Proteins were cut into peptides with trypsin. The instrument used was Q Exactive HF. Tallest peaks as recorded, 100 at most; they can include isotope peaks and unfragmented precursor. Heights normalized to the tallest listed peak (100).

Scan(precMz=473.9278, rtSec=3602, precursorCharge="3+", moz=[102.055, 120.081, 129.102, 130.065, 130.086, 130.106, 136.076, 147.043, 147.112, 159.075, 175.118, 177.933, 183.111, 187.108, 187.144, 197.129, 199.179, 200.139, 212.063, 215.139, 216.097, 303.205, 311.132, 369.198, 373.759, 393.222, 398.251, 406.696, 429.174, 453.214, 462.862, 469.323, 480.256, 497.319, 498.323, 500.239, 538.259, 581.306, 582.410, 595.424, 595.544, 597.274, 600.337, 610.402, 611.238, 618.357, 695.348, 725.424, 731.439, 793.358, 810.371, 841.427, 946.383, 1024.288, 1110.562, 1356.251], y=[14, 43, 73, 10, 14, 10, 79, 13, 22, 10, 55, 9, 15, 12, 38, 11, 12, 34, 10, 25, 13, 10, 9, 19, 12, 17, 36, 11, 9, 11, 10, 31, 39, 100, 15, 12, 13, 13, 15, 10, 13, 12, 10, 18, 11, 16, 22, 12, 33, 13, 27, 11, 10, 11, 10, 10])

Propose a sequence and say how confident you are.
* RGAIVIDNTSAFR, probability 0.99

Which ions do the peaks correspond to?
175.12 (y1) | 393.22 (y3) | 480.26 (y4) | 581.31 (y5) | 695.35 (y6) | 810.37 (y7) | 398.25 (b4) | 497.32 (b5) | 610.40 (b6) | 725.42 (b7) | 793.36 (y7-NH3) | 469.32 (a5) | 582.41 (a6) | 120.08 (immonium F) | 498.32 (b5 M+1)

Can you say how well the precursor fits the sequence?
Theory gives m/z 473.9283; the error is then -1.0 ppm.

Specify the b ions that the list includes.
b4, b5, b6 and b7.